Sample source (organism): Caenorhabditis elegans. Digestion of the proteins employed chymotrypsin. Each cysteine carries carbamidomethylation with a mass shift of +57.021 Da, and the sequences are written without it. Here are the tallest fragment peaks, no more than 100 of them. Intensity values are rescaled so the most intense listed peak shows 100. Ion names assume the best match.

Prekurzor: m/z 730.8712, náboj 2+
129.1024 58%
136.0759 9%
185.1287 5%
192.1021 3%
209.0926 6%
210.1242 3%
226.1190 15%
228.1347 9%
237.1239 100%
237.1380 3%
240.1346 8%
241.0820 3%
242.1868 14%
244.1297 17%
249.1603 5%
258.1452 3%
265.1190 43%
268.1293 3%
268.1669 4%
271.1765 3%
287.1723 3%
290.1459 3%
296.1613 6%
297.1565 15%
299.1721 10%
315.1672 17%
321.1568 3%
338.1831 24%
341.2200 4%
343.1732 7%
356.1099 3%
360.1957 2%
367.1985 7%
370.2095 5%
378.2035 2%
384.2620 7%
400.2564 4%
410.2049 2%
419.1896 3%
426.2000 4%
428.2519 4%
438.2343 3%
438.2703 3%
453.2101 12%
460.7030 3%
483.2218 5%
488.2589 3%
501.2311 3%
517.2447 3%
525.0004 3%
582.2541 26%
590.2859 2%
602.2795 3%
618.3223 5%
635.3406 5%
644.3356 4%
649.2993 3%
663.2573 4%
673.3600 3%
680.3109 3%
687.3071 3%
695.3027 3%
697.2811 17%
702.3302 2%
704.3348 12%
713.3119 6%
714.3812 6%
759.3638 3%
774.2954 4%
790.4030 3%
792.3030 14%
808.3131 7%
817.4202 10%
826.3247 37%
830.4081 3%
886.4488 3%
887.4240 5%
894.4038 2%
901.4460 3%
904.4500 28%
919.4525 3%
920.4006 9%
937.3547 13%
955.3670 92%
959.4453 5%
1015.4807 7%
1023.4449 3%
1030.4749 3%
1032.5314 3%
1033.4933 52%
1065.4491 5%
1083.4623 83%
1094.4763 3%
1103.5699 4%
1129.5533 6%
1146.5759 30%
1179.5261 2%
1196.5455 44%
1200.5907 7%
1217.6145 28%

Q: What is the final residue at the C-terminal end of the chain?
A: It is asparagine (N).

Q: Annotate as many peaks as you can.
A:
  360.1957 y3 +ARN
  488.2589 y4 +Q
  704.3348 y6 +SE
  817.4202 y7 +L
  904.4500 y8 +S
  1033.4933 y9 +E
  1146.5759 y10 +I
  1217.6145 y11 +A
  673.3600 y12++ +K
  244.1297 b2 +DK
  315.1672 b3 +A
  428.2519 b4 +I
  343.1732 y3-NH3
  687.3071 y6-NH3
  887.4240 y8-NH3
  1015.4807 y9-H2O
  1129.5533 y10-NH3
  1200.5907 y11-NH3
  226.1190 b2-H2O
  297.1565 b3-H2O
  287.1723 a3
  400.2564 a4

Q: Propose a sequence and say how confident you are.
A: DKAIESLSEQARN, probability 99%

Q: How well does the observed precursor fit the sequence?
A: m/z (calc) = 730.8706; error = +0.8 ppm.

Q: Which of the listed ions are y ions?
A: y3, y4, y6, y7, y8, y9, y10, y11 and y12.

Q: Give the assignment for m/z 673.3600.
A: The ion y12++ accounts for m/z 673.3600: the last 12 residues (KAIESLSEQARN), charge 2+.

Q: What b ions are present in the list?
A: b2, b3 and b4.